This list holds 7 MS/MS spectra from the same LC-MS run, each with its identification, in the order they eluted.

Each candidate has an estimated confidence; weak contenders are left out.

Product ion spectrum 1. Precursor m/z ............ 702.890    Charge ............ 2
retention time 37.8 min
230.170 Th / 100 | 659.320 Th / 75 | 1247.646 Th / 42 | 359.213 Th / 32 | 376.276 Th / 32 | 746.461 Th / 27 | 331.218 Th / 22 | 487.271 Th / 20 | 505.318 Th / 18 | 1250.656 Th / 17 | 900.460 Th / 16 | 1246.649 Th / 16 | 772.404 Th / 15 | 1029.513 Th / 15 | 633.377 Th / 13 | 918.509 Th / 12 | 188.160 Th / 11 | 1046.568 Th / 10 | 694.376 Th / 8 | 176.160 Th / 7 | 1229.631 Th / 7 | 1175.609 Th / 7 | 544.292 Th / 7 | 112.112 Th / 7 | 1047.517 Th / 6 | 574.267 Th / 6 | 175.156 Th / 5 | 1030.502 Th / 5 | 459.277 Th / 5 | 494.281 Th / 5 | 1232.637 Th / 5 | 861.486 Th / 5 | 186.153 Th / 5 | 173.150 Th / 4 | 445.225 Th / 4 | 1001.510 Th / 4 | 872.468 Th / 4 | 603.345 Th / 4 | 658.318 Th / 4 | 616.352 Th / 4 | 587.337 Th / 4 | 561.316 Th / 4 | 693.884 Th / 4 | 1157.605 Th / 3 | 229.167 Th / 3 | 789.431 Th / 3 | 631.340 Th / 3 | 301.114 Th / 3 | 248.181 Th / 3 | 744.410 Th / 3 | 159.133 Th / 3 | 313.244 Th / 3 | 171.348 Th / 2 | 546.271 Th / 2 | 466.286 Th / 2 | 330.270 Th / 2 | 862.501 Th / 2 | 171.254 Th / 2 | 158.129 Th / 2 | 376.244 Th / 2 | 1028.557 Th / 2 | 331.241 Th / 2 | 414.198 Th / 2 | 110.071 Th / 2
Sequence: [TMT6plex]-EQGDLQEK[TMT6plex] [secure, 99%]
Modifications: a TMT 6/10/11-plex tag on the N-terminus and a TMT 6/10/11-plex tag on K8
Bond coverage: 7 of 7
Protein: Pericentrin (PCNT, O95613)
Assigned peaks: 230.170 (whole tag); 301.114 (int(QGD)); 331.218 (a1); 359.213 (b1); 376.276 (y1); 414.198 (int(QGDL)); 459.277 (a2); 487.271 (b2); 505.318 (y2); 544.292 (b3); 616.352 (y3-NH3); 633.377 (y3); 659.320 (b4); 693.884 (prec-H2O++); 694.376 (prec-NH3++); 744.410 (a5); 746.461 (y4); 772.404 (b5); 861.486 (y5); 872.468 (a6); 900.460 (b6); 918.509 (y6); 1001.510 (a7); 1028.557 (y7-H2O); 1029.513 (b7); 1046.568 (y7)

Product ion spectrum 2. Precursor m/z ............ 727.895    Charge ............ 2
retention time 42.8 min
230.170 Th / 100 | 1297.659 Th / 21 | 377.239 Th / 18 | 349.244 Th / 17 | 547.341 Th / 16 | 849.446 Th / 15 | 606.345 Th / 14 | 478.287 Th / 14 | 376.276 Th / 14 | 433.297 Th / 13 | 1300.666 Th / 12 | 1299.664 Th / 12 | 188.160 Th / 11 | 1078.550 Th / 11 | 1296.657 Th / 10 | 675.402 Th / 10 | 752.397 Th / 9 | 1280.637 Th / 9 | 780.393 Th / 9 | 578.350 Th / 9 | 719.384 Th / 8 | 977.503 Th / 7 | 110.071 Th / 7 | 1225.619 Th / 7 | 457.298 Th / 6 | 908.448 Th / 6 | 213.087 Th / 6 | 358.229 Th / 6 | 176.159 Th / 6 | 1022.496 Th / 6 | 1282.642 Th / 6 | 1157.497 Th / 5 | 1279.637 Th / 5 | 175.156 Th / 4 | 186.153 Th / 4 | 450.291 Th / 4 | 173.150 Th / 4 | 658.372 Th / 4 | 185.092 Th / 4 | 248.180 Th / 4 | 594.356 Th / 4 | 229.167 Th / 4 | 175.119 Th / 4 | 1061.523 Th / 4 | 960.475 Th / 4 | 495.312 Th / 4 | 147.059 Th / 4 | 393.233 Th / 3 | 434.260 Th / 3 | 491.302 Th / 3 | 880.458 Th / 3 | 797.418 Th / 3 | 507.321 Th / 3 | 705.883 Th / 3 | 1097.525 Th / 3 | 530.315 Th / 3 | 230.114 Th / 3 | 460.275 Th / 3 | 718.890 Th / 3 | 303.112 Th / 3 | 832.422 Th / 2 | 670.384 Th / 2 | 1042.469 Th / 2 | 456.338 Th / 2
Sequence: [+229.1629]-FTQC[+71.0371]QNGK[+229.1629] [probable, 90%]
Protein: Structural maintenance of chromosomes protein 2 (SMC2, O95347)
Assigned peaks: 230.114 (int(TQ)); 230.170 (whole tag); 303.112 (int(QC[+71.0371])); 349.244 (a1); 376.276 (y1); 377.239 (b1); 433.297 (y2); 450.291 (a2); 460.275 (b2-H2O); 478.287 (b2); 530.315 (y3-NH3); 547.341 (y3); 578.350 (a3); 606.345 (b3); 658.372 (y4-NH3); 675.402 (y4); 718.890 (prec-H2O++); 719.384 (prec-NH3++); 752.397 (a4); 780.393 (b4); 832.422 (y5-NH3); 849.446 (y5); 880.458 (a5); 908.448 (b5); 960.475 (y6-NH3); 977.503 (y6); 1022.496 (b6); 1078.550 (y7)

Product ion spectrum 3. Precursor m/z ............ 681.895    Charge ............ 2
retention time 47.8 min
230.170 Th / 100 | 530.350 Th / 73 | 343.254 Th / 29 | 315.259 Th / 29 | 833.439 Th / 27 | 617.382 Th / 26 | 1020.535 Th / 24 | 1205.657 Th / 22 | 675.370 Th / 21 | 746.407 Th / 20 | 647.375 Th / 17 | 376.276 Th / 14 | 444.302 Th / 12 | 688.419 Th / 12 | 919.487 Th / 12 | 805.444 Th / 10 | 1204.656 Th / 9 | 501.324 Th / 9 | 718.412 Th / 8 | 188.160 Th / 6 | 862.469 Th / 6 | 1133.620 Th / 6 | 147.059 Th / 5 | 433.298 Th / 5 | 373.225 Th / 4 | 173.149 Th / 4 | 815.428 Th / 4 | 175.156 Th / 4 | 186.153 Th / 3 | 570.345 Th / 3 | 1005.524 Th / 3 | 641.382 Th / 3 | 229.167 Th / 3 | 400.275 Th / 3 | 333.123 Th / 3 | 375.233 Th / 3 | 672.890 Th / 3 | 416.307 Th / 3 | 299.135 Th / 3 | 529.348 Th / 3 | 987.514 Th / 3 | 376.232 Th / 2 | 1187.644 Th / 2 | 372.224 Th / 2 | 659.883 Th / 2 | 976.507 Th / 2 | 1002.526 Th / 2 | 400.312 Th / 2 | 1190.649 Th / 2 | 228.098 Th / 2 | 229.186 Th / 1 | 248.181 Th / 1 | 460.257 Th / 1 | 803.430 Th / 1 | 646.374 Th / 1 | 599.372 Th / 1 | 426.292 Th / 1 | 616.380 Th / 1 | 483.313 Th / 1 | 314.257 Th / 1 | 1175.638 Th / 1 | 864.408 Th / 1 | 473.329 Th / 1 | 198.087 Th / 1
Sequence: [+229.1629]-ITGC[+71.0371]ASPGK[+229.1629] [probable, 90%]
Protein: T-complex protein 1 subunit delta (CCT4, P50991)
Assigned peaks: 230.170 (whole tag); 315.259 (a1); 333.123 (int(TGC[+71.0371])); 343.254 (b1); 376.276 (y1); 416.307 (a2); 426.292 (b2-H2O); 433.298 (y2); 444.302 (b2); 473.329 (a3); 483.313 (b3-H2O); 501.324 (b3); 530.350 (y3); 599.372 (y4-H2O); 617.382 (y4); 647.375 (a4); 672.890 (prec-H2O++); 675.370 (b4); 688.419 (y5); 718.412 (a5); 746.407 (b5); 805.444 (a6); 815.428 (b6-H2O); 833.439 (b6); 862.469 (y6); 919.487 (y7); 987.514 (b8); 1002.526 (y8-H2O); 1020.535 (y8)

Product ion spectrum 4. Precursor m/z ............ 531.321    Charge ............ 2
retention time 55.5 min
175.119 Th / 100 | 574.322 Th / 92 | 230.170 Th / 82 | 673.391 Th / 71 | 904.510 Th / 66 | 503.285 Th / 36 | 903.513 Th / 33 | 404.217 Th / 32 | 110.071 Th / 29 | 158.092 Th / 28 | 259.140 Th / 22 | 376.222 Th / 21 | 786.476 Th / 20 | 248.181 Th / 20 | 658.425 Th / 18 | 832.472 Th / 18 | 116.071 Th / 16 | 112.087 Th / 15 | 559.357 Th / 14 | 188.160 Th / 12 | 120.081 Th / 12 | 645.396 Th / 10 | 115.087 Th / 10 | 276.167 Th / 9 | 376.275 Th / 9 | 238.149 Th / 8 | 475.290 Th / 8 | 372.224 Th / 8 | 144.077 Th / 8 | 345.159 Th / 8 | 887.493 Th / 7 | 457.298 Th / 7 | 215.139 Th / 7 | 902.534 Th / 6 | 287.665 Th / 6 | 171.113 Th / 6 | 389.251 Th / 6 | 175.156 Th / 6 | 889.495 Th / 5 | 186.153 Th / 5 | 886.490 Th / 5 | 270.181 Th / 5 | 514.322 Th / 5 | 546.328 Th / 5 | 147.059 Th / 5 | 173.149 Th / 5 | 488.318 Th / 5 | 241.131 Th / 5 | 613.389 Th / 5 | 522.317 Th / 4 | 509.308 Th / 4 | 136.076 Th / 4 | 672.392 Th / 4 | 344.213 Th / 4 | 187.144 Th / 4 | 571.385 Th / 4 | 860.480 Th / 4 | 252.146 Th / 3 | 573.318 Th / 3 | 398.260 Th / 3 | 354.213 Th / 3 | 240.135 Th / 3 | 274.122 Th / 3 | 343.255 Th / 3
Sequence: [+229.1629]-C[+71.0371]VAVLTR [probable, 90%]
Protein: DnaJ homolog subfamily C member 13 (DNAJC13, O75165)
Assigned peaks: 112.087 (immonium R-NH3); 158.092 (y1-NH3); 171.113 (int(VA)); 175.119 (y1); 187.144 (int(LT-CO)); 215.139 (int(LT)); 230.170 (whole tag); 259.140 (y2-NH3); 270.181 (int(VAV)); 276.167 (y2); 372.224 (y3-NH3); 376.222 (a1); 389.251 (y3); 404.217 (b1); 475.290 (a2); 488.318 (y4); 503.285 (b2); 522.317 (prec-H2O++); 546.328 (a3); 559.357 (y5); 574.322 (b3); 645.396 (a4); 658.425 (y6); 673.391 (b4); 786.476 (b5)

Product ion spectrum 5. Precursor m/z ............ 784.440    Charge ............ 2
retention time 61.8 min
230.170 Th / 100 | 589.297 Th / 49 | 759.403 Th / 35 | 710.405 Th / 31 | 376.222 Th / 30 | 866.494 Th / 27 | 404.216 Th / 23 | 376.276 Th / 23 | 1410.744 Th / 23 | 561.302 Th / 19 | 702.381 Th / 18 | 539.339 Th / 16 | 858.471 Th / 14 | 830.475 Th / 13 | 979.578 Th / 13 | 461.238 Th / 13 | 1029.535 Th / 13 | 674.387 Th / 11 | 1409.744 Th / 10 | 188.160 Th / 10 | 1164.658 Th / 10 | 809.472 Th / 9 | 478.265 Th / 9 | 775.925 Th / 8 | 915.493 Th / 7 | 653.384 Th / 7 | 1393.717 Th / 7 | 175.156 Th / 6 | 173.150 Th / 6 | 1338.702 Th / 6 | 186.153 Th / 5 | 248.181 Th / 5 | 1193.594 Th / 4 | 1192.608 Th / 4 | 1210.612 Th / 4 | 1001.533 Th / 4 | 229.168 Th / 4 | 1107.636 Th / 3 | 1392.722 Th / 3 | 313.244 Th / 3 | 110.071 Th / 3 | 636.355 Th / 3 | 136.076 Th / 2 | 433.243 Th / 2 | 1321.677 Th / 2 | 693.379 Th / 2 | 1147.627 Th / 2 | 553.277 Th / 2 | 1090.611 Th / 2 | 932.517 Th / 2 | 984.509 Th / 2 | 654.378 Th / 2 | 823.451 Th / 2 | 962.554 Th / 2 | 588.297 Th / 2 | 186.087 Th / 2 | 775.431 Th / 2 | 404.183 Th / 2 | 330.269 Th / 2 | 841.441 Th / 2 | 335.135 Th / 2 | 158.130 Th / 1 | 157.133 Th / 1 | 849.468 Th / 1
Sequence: [+229.1629]-C[+71.0371]GQLGVGNYK[+229.1629] [probable, 90%]
Protein: Serine/threonine-protein kinase Nek9 (NEK9, Q8TD19)
Assigned peaks: 136.076 (immonium Y); 186.087 (int(GQ)); 230.170 (whole tag); 335.135 (int(GNY)); 376.222 (a1); 376.276 (y1); 404.216 (b1); 433.243 (a2); 461.238 (b2); 539.339 (y2); 561.302 (a3); 589.297 (b3); 636.355 (y3-NH3); 653.384 (y3); 674.387 (a4); 693.379 (y4-NH3); 702.381 (b4); 710.405 (y4); 759.403 (b5); 775.431 (prec-H2O++); 775.925 (prec-NH3++); 809.472 (y5); 830.475 (a6); 841.441 (b6-NH3); 849.468 (y6-NH3); 858.471 (b6); 866.494 (y6); 915.493 (b7); 962.554 (y7-NH3); 979.578 (y7); 1029.535 (b8); 1090.611 (y8-NH3); 1107.636 (y8); 1147.627 (y9-NH3); 1164.658 (y9); 1192.608 (b9)

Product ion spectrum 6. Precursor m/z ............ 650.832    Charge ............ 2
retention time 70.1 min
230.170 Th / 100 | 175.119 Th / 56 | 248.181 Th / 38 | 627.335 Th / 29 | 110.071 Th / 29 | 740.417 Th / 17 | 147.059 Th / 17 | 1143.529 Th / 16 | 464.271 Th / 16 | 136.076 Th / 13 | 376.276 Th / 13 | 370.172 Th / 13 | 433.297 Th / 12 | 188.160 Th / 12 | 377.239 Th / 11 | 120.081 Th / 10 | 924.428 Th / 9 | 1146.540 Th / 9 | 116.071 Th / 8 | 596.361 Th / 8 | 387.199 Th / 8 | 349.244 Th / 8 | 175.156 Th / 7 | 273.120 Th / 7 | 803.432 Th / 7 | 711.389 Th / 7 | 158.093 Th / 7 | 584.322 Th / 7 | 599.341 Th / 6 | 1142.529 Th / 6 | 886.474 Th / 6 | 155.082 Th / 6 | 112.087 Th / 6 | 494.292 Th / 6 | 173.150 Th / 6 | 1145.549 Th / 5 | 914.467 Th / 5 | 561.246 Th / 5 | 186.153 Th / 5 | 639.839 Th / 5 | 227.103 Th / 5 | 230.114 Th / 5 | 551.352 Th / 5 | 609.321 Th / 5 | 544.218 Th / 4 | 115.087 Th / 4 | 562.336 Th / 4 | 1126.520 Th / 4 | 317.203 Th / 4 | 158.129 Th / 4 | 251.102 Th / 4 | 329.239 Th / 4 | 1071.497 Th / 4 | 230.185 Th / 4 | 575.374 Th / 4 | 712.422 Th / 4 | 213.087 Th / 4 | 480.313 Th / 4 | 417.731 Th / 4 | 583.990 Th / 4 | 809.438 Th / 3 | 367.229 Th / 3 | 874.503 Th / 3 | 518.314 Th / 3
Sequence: [+229.1629]-FSYIC[+71.0371]PDR [probable, 90%]
Protein: Serine/threonine-protein kinase 11-interacting protein (STK11IP, Q8N1F8)
Assigned peaks: 112.087 (immonium R-NH3); 120.081 (immonium F); 136.076 (immonium Y); 158.093 (y1-NH3); 175.119 (y1); 230.170 (whole tag); 273.120 (y2-NH3); 349.244 (a1); 370.172 (y3-NH3); 377.239 (b1); 387.199 (y3); 464.271 (b2); 544.218 (y4-NH3); 561.246 (y4); 599.341 (a3); 609.321 (b3-H2O); 627.335 (b3); 712.422 (a4); 740.417 (b4); 886.474 (a5); 914.467 (b5); 924.428 (y7)

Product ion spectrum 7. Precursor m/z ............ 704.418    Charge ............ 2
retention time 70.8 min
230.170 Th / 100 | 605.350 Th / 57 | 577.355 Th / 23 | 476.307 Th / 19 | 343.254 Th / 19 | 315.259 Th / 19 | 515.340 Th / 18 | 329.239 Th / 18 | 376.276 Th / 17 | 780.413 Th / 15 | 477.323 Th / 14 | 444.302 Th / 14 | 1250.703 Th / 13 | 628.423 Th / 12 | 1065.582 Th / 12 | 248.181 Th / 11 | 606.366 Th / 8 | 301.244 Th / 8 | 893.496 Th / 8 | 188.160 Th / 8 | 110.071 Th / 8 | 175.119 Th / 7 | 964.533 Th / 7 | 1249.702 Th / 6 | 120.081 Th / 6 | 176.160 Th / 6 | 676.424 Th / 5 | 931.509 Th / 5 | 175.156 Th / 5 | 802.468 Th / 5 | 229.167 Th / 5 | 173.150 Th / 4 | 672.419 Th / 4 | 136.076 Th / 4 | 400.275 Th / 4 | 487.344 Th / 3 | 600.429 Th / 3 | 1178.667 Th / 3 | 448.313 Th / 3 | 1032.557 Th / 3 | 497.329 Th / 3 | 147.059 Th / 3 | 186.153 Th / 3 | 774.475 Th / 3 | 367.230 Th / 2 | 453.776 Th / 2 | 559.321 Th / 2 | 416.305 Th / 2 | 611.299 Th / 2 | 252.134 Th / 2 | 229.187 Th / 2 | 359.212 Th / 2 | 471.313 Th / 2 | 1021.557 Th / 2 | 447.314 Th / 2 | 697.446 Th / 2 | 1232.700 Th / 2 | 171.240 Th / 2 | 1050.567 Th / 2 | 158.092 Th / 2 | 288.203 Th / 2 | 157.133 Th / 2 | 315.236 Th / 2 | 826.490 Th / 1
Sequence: [+229.1629]-ITALC[+71.0371]ETK[+229.1629] [probable, 90%]
Protein: Autophagy-related protein 2 homolog A (ATG2A, Q2TAZ0)
Assigned peaks: 230.170 (whole tag); 315.259 (a1); 343.254 (b1); 376.276 (y1); 416.305 (a2); 444.302 (b2); 477.323 (y2); 487.344 (a3); 497.329 (b3-H2O); 515.340 (b3); 600.429 (a4); 606.366 (y3); 628.423 (b4); 774.475 (a5); 780.413 (y4); 802.468 (b5); 893.496 (y5); 931.509 (b6); 964.533 (y6); 1032.557 (b7); 1065.582 (y7)

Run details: Taxonomy: Homo sapiens. The study asks how homozygous knockout of HBB in the human erythroid progenitor cell line HUDEP2 leads to up-regulation of HBG1/2 (fetal globin). Wild-type and HBB-knockout cells (three biological replicates each) were compared by ATAC-seq, RNA-seq, TMT-labelled proteomics and TiO2-enriched phosphoproteomics. The sample: strain: HUDEP2; material: cells; mixed conditions: wild type and HBB knockout. The protein sample was treated with trypsin for digestion. Tandem mass spectra were obtained on LTQ Orbitrap by means of HCD fragmentation.